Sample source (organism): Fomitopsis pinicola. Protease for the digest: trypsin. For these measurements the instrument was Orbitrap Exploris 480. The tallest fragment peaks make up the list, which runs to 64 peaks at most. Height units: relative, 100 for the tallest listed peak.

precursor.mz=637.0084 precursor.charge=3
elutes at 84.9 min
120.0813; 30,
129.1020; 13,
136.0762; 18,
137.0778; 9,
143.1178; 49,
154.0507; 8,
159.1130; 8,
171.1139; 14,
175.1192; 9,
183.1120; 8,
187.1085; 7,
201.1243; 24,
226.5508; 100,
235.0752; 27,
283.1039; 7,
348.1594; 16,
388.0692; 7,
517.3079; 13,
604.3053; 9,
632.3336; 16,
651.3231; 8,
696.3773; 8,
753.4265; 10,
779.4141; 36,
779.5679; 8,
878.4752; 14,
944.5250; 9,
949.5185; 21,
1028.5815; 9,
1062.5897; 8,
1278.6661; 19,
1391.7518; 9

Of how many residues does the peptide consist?
It contains 17 residues.

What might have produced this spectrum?
AVSM[Oxidation]IITDLAVFDVDRK (prob. 0.99)

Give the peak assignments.
120.0813,immonium F
129.1020,y1-H2O
143.1178,a2
159.1130,int. VS-CO
171.1139,b2
187.1085,int. VS
235.0752,int. SM[Oxidation]
348.1594,int. SM[Oxidation]I
517.3079,y4
632.3336,y5
696.3773,y12^2
779.4141,y6
878.4752,y7
949.5185,y8
1062.5897,y9
1278.6661,y11
1391.7518,y12

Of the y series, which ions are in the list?
y4, y5, y6, y7, y8, y9, y11 and y12.

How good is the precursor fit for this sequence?
The computed m/z is 637.0082; the error is therefore +0.4 ppm.

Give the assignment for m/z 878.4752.
Ion: y7. m/z: 878.4752. Corresponds to the last 7 residues (VFDVDRK), charge 1+.